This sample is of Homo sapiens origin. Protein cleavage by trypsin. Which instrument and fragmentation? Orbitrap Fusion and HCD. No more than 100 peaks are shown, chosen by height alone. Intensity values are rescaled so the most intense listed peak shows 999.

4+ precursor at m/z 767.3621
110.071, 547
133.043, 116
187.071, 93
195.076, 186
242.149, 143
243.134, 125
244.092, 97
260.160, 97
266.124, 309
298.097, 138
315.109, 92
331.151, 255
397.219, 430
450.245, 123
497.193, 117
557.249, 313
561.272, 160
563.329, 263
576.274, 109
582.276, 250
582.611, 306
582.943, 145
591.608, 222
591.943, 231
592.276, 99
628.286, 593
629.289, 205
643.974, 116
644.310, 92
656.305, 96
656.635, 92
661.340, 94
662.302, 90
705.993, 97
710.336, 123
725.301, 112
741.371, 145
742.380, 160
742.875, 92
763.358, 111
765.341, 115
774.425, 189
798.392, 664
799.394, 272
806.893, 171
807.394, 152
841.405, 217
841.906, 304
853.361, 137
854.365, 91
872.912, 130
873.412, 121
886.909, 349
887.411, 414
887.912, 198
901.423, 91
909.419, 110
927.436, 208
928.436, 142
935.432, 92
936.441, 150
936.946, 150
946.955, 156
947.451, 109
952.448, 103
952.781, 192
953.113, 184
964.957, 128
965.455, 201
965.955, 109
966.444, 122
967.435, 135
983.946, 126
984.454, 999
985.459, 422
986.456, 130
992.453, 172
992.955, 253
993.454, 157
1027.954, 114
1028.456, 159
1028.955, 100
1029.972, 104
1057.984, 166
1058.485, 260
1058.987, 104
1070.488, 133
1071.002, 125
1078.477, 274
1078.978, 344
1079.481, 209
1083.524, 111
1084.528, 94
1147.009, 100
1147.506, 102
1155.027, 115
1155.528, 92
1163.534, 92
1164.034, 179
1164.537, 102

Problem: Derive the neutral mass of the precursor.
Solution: Using (m/z − 1.00728) × 4, the mass is 3065.419 Da.

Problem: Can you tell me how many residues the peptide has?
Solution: Its length is 27 residues.

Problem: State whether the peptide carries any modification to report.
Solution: Yes, the peptide bears carbamidomethylation on C17 and carbamidomethylation on C24.

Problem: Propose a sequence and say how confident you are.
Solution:
1. NPHQALLHTANRPEDEC[Carbamidomethyl]VGEGLAC[Carbamidomethyl]HQL	very strong

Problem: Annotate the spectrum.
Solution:
imm H: 110.071
imm C(cam): 133.043
int. GE: 187.071
b2-NH3: 195.076
y2-H2O: 242.149
y2-NH3: 243.134
int. GEG: 244.092
y2: 260.160
int. HQ: 266.124
int. C[Carbamidomethyl]H: 298.097
b3-H2O: 331.151
y3: 397.219
int. HQAL: 450.245
int. AC[Carbamidomethyl]HQ: 497.193
y4: 557.249
y5: 628.286
y5 isotope: 629.289
b6: 661.340
y6: 741.371
b7: 774.425
y7: 798.392
y7 isotope: 799.394
y8-H2O: 909.419
y8: 927.436
y8 isotope: 928.436
y25³⁺: 952.448
y25³⁺ isotope: 952.781
y25³⁺ 2nd isotope: 953.113
y9-H2O: 966.444
y9-NH3: 967.435
b17-NH3²⁺: 983.946
y9: 984.454
y9 isotope: 985.459
y9 2nd isotope: 986.456
b17²⁺: 992.453
b17²⁺ isotope: 992.955
b17²⁺ 2nd isotope: 993.454
y18²⁺: 1027.954
y18²⁺ isotope: 1028.456
y18²⁺ 2nd isotope: 1028.955
y19²⁺: 1078.477
y19²⁺ isotope: 1078.978
y19²⁺ 2nd isotope: 1079.481
y10: 1083.524
y10 isotope: 1084.528
y20²⁺: 1147.009
y20²⁺ isotope: 1147.506
b21-NH3²⁺: 1155.027
b21-NH3²⁺ isotope: 1155.528
b21²⁺: 1163.534
b21²⁺ isotope: 1164.034
b21²⁺ 2nd isotope: 1164.537

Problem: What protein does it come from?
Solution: Receptor tyrosine-protein kinase erbB-2 (ERBB2, P04626), residues 488 to 514.

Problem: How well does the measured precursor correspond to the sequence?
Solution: The error is -0.1 ppm relative to the theoretical m/z of 767.3622.